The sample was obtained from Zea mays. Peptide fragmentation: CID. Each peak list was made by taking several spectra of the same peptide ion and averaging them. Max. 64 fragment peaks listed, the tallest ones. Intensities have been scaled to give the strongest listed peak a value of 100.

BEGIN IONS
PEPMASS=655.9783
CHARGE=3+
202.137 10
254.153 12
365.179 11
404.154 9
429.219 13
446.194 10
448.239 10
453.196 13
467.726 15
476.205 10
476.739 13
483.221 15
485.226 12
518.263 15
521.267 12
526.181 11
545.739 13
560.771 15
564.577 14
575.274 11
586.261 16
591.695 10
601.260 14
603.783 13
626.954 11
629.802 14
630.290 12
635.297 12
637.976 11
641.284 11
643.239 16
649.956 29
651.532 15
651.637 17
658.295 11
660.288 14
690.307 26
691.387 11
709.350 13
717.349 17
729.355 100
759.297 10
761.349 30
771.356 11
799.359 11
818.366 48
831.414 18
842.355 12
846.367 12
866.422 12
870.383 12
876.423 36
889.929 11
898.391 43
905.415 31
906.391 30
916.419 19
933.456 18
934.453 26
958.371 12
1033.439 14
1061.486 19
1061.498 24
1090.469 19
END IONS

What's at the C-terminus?
Lysine (K).

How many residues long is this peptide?
A total of 18 residues.

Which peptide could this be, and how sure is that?
RPDNFVFGQSGAGN[Deamidated]NWAK (prob. 0.90); RPDNFVFGQSGAGNN[Deamidated]WAK (prob. 0.05)

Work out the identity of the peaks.
729.355 b6
818.366 y8
876.423 b7
761.349 y7
649.956 parent-18^3
690.307 y6
1061.498 b9
1090.469 y11
916.419 b8-17
933.456 b8
483.221 b4
518.263 y4
660.288 y13-17^2
1033.439 y10
453.196 y9^2
545.739 y11^2
630.290 b5
254.153 b2
799.359 y15^2
658.295 b13-18^2
365.179 b6^2
476.205 internal DNFV

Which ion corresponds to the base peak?
The peak at m/z 729.355 is assigned to b6, which represents the first 6 residues (RPDNFV), charge 1+.

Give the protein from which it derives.
Tubulin beta-6 chain (TUBB6, Q41783), residues 86 to 103; number of other genes with the same peptide: 4.

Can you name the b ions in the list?
b2, b4, b5, b6, b7, b8 and b9.